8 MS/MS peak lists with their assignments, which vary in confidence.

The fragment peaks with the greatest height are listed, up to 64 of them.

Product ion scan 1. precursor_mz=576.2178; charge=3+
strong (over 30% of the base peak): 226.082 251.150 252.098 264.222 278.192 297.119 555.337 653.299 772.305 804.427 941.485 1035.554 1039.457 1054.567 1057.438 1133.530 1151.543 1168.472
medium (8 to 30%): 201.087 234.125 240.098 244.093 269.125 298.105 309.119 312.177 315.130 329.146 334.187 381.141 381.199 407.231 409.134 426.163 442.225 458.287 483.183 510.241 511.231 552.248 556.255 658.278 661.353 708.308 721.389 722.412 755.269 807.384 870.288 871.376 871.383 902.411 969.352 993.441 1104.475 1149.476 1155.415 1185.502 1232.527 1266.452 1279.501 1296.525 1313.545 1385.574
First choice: ENAEQGEVDM[+15.9949]ES[+79.9663]HR
Confidence in the match: 99%
Interpreted peaks: y2 (312.177) | y6 (870.288) | y7 (969.352) | y9 (1155.415) | b2 (244.093) | b3 (315.130) | y3-H3PO4 (381.199) | y4-H3PO4 (510.241) | y5-H3PO4^2 (329.146) | y6-H3PO4 (772.305) | y7-H3PO4 (871.376) | y9-H3PO4 (1057.438) | y10-H3PO4 (1185.502) | y10-NH3 (1266.452) | y12-H3PO4 (1385.574) | b2-H2O (226.082) | b3-H2O (297.119) | b3-NH3 (298.105) | b4-H2O (426.163)

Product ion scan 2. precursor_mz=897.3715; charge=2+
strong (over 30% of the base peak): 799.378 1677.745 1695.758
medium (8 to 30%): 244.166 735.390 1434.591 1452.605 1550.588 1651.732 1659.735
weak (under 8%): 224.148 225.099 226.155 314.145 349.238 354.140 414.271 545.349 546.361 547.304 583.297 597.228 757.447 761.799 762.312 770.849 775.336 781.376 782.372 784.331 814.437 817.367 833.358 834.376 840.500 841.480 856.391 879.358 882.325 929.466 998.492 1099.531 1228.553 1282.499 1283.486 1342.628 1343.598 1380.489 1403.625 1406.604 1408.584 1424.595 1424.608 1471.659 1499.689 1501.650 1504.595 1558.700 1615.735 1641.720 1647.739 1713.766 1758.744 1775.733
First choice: HSENETS[+79.9663]DREDGLPK
Confidence in the match: 75%
Competing matches: HSENET[+79.9663]SDREDGLPK - 25%
Positional isomers that this scan does not fully resolve.
Interpreted peaks (best match): y2 (244.166) | y4 (414.271) | y7 (814.437) | y8 (929.466) | b2 (225.099) | b3 (354.140) | b5 (597.228) | b11 (1380.489) | b13 (1550.588) | y2-H2O (226.155) | y9-H3PO4 (998.492) | y10-H3PO4 (1099.531) | y12-H3PO4 (1342.628) | y13-H3PO4 (1471.659) | y14-H3PO4 (1558.700) | b8-H3PO4 (882.325) | b11-H3PO4 (1282.499) | b13-H3PO4 (1452.605) | b14-H3PO4^2 (775.336)

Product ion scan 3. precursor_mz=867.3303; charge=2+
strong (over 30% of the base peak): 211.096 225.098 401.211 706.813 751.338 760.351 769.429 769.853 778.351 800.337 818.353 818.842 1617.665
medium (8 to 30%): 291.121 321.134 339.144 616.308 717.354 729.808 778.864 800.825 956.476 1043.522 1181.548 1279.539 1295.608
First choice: HSNSS[+79.9663]SGS[+79.9663]LTNTPER
Confidence in the match: 40%
Competing matches: HSNS[+79.9663]SSGS[+79.9663]LTNTPER - 30%; HSNSSS[+79.9663]GS[+79.9663]LTNTPER - 10%; HSNSS[+79.9663]S[+79.9663]GSLTNTPER - 5%
Positional isomers that this scan does not fully resolve.
Interpreted peaks (best match): y3 (401.211) | y5 (616.308) | y6 (717.354) | b2 (225.098) | b3 (339.144) | y9-H3PO4 (956.476) | y10-H3PO4 (1043.522) | b3-H2O (321.134) | prec-H3PO4^2 (818.353)

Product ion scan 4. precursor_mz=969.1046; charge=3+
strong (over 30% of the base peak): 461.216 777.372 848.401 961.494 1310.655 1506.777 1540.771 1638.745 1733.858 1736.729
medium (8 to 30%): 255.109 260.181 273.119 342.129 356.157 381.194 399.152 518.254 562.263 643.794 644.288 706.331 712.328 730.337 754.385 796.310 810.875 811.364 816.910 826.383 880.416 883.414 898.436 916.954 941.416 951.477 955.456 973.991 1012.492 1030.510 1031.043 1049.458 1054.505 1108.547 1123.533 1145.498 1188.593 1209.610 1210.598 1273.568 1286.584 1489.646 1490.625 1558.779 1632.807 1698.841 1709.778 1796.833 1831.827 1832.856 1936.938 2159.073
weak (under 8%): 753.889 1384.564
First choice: GPEDSWLLLSAPGPTPAS[+79.9663]PRPAS[+79.9663]PC[+57.0215]GK
Confidence in the match: 90%
Interpreted peaks: y4 (461.216) | y7 (796.310) | y9 (1049.458) | y12 (1384.564) | y16 (1736.729) | b4 (399.152) | b8 (898.436) | y9-H3PO4 (951.477) | y12-H3PO4 (1286.584) | y12-H3PO4^2 (643.794) | y16-H3PO4 (1638.745) | y17-H3PO4 (1709.778) | y18-H3PO4 (1796.833) | y19-H3PO4^2 (955.456) | b8-H2O (880.416) | internal PED (342.129)

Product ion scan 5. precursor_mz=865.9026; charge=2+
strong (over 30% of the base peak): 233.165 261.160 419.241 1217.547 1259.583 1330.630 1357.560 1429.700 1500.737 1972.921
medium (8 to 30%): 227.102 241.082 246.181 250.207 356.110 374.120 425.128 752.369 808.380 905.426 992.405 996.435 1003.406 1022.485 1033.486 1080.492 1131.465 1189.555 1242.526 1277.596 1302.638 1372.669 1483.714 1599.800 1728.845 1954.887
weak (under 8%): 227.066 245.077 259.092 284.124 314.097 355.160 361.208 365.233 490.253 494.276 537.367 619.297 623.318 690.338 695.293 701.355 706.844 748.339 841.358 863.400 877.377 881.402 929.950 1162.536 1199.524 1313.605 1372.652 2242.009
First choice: FILPEGASQGMT[+79.9663]PFR
Confidence in the match: 90%
Competing matches: FILPEGAS[+79.9663]QGMTPFR - 5%
Positional isomers that this scan does not fully resolve.
Interpreted peaks (best match): y3 (419.241) | y8 (1003.406) | y10 (1131.465) | y12 (1357.560) | b2 (261.160) | y6-H3PO4 (690.338) | y8-H3PO4 (905.426) | y10-H3PO4 (1033.486) | y11-H3PO4 (1162.536) | y12-H3PO4 (1259.583) | y13-H3PO4 (1372.669) | a2 (233.165) | internal PEG (284.124) | internal PEGA (355.160)

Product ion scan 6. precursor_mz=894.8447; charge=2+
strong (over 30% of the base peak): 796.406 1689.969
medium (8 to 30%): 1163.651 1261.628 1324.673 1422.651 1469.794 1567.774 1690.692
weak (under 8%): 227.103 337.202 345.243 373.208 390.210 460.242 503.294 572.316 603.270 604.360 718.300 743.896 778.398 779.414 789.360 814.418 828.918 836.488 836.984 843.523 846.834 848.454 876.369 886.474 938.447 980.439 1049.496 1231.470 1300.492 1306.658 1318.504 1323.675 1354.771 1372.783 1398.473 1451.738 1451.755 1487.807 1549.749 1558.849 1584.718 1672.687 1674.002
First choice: RGHHDDS[+79.9663]DEEASPEK
Confidence in the match: 90%
Interpreted peaks: y3 (373.208) | y4 (460.242) | y7 (789.360) | b5 (603.270) | b6 (718.300) | b11-H3PO4 (1231.470) | b12-H3PO4 (1318.504) | b12-H2O (1398.473)

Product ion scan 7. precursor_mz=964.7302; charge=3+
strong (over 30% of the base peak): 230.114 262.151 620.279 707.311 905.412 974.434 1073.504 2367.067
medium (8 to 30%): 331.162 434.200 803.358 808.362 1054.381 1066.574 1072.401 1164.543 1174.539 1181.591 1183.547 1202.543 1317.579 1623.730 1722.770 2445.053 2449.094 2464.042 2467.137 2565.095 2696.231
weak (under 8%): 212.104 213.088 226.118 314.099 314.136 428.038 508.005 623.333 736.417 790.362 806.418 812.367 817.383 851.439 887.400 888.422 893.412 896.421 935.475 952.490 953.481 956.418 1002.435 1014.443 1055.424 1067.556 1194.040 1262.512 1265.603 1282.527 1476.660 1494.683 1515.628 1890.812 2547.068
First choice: TQTPQLHFLDT[+79.9663]DDEVS[+79.9663]PTSWGDSR
Confidence in the match: 99%
Interpreted peaks: y2 (262.151) | y4 (434.200) | y5 (620.279) | y6 (707.311) | y7 (808.362) | y8 (905.412) | y9 (1072.401) | b2 (230.114) | b3 (331.162) | b7 (806.418) | b8 (953.481) | b9 (1066.574) | b10 (1181.591) | y8-H2O (887.400) | y9-H3PO4 (974.434) | y10-H3PO4 (1073.504) | y11-H3PO4 (1202.543) | y12-H3PO4 (1317.579) | y21-H3PO4 (2464.042) | y22-H3PO4 (2565.095) | b2-H2O (212.104) | b2-NH3 (213.088) | b3-NH3 (314.136) | b8-H2O (935.475) | b13-H3PO4 (1494.683) | b14-H3PO4 (1623.730) | b14-H3PO4^2 (812.367) | internal PQ (226.118) | internal PQLHF (623.333) | internal PQLHFL (736.417)

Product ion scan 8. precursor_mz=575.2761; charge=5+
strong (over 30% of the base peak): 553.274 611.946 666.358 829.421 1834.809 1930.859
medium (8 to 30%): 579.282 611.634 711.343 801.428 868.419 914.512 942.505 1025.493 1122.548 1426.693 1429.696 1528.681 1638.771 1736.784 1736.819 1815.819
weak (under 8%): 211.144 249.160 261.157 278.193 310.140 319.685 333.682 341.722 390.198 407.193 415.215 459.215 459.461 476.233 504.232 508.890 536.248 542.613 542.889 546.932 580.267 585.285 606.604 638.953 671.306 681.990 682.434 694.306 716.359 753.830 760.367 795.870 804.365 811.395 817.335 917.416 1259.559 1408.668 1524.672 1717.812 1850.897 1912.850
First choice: RPPSDLYLPPPDHGAPARGS[+79.9663]PHSEGGK
Confidence in the match: 90%
Interpreted peaks: y3 (261.157) | y4 (390.198) | y7 (711.343) | y12 (1259.559) | y14^2 (694.306) | y15 (1524.672) | y15^3 (508.890) | y18^2 (917.416) | y18^3 (611.946) | y19 (1930.859) | y20^3 (681.990) | b5 (553.274) | b6 (666.358) | b6^2 (333.682) | b7 (829.421) | b7^2 (415.215) | b8 (942.505) | y5-H2O (459.215) | y15-H3PO4 (1426.693) | y15-H2O^2 (753.830) | y17-H3PO4 (1638.771) | y18-H2O (1815.819) | y18-H3PO4^2 (868.419) | y19-H2O (1912.850) | b5-NH3 (536.248) | a7 (801.428) | a8 (914.512) | internal LP (211.144) | internal PPD (310.140) | internal PPPD (407.193)

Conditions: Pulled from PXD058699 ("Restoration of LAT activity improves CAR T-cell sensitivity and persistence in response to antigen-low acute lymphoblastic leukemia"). The sample was prepared from Homo sapiens. The digestion used trypsin. Mass spectrometer: Q Exactive HF-X. Fragment m/z values are singly charged equivalents where a charge could be assigned, and as recorded otherwise.